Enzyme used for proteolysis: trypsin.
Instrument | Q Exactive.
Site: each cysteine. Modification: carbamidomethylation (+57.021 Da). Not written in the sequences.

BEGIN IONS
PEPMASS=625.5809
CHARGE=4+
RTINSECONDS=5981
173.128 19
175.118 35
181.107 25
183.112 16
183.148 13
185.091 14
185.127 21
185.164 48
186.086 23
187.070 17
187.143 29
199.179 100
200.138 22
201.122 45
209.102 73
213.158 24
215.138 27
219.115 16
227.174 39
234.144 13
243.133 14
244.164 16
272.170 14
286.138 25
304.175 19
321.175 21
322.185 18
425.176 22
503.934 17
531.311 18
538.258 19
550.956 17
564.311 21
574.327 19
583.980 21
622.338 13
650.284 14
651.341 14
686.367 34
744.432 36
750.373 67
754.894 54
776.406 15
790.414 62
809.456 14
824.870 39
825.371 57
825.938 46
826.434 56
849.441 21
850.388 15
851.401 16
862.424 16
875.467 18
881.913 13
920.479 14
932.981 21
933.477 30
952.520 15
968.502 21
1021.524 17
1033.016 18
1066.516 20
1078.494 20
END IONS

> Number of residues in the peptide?
Length: 23 residues.

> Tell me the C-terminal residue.
It is arginine (R).

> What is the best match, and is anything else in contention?
HALLEADVAAHQDRIDGITIQGR [0.99]

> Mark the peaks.
y1+ 175.118
a2+ 181.107
b2+ 209.102
int. ADV 286.138
b3-H2O+ 304.175
b3+ 322.185
y15+++ 550.956
b5+ 564.311
y5+ 574.327
y16+++ 583.980
y11++ 622.338
y12++ 686.367
y7+ 744.432
b7+ 750.373
y13++ 754.894
y14++ 790.414
y15++ 825.938
y15++ M+1 826.434
b8+ 849.441
y16++ 875.467
b9+ 920.479
y17++ 932.981
y17++ M+1 933.477
y18++ 968.502
y19++ 1033.016

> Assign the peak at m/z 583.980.
The peak at m/z 583.980 is assigned to y16+++, which represents the last 16 residues (VAAHQDRIDGITIQGR), charge 3+.